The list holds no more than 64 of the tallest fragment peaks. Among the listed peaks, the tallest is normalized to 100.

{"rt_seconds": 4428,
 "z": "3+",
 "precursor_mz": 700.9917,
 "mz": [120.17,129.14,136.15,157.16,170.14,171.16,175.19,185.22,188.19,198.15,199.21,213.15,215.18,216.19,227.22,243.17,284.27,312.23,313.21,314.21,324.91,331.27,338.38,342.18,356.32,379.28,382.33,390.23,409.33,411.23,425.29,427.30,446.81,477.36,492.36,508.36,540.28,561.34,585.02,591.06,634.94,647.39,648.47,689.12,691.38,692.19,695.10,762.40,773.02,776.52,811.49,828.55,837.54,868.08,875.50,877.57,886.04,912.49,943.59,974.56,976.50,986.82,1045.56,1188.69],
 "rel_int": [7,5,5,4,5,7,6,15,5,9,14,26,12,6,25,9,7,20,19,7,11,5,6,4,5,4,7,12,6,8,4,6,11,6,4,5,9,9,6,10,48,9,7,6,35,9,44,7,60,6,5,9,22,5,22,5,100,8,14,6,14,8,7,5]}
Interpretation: QSDPEYIFNDEDRLFGR - 0.99
Mods: none
Formula: C92H133N25O32
Calculated monoisotopic mass: 2099.9548 Da
Error: -0.7 ppm
Matched intensity: 61%
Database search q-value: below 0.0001
Neutral mass: 2099.953 Da
Stretches of unproven order: Q1-S2, N9-D10, F15-G16
Matched peaks: y1 = 175.19, y3 = 379.28, y4 = 492.36, y5²⁺ = 324.91, y6²⁺ = 382.33, y7²⁺ = 446.81, y9²⁺ = 561.34, y10²⁺ = 634.94, y11²⁺ = 691.38, y12²⁺ = 773.02, y13²⁺ = 837.54, y14²⁺ = 886.04, y14³⁺ = 591.06, y15²⁺ = 943.59, b3 = 331.27, y1-H2O = 157.16, y2-NH3 = 215.18, y7-NH3 = 875.50, y13-H2O²⁺ = 828.55, b2-H2O = 198.15, b2-NH3 = 199.21, b4-NH3 = 411.23, b5-NH3 = 540.28, a2 = 188.19, precursor-H2O³⁺ = 695.10, imm. F = 120.17, imm. Y = 136.15

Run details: Experimental condition: organism: Salmonella enterica serovar Typhimurium; material: cells; medium: M9CA medium with glucose. The protein sample was treated with trypsin for digestion. The instrument used was Orbitrap Fusion Lumos. MS2 resolution: low (0.5 m/z tolerance).